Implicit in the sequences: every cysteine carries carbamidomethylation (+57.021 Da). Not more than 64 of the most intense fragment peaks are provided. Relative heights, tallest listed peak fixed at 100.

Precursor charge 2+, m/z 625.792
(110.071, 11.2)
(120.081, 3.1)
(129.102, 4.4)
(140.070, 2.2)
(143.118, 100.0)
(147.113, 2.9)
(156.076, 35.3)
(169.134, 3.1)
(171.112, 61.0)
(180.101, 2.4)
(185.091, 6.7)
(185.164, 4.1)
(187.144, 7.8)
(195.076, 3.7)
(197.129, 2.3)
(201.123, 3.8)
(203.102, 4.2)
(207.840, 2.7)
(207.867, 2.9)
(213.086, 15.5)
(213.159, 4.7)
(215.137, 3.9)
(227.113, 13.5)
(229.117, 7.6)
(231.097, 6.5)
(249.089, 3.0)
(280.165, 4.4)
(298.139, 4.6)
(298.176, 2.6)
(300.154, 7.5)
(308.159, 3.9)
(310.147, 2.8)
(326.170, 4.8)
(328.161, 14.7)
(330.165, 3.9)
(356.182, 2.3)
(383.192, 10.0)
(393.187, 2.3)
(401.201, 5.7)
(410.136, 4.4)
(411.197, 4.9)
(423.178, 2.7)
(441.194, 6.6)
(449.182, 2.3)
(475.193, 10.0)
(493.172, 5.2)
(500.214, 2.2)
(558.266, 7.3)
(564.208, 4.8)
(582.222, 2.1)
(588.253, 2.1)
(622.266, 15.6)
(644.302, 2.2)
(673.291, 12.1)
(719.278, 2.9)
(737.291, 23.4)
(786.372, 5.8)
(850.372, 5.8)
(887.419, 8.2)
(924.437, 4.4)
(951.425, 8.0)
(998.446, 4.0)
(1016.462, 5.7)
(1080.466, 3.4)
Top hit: AVETIDFM[Oxidation]TAH (almost certain, 99%)
Molecular formula: C54H83N13O19S
Explained intensity: 81%
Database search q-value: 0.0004
Stretches of unproven order: A1-V2
Fragment matches: 110.071 [imm H] | 120.081 [imm F] | 143.118 [a2] | 156.076 [y1] | 171.112 [b2] | 187.144 [internal-TI-28] | 197.129 [internal-TI-18] | 201.123 [internal-VE-28] | 203.102 [internal-ET-28] | 213.086 [internal-ET-18] | 215.137 [internal-TI] | 227.113 [y2] | 229.117 [internal-VE] | 231.097 [internal-ET] | 249.089 [internal-M[Oxidation]T] | 300.154 [b3] | 310.147 [y3-18] | 328.161 [y3] | 330.165 [internal-VET] | 383.192 [b4-18] | 401.201 [b4] | 410.136 [internal-DFM[Oxidation]] | 411.197 [y4-64] | 475.193 [y4] | 558.266 [y5-64] | 622.266 [y5] | 673.291 [y6-64] | 719.278 [y6-18] | 737.291 [y6] | 786.372 [y7-64] | 850.372 [y7] | 887.419 [y8-64] | 951.425 [y8] | 1016.462 [y9-64] | 1080.466 [y9]

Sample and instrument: Peptides were produced with trypsin as the protease. Instrument = Q Exactive; fragmentation = HCD.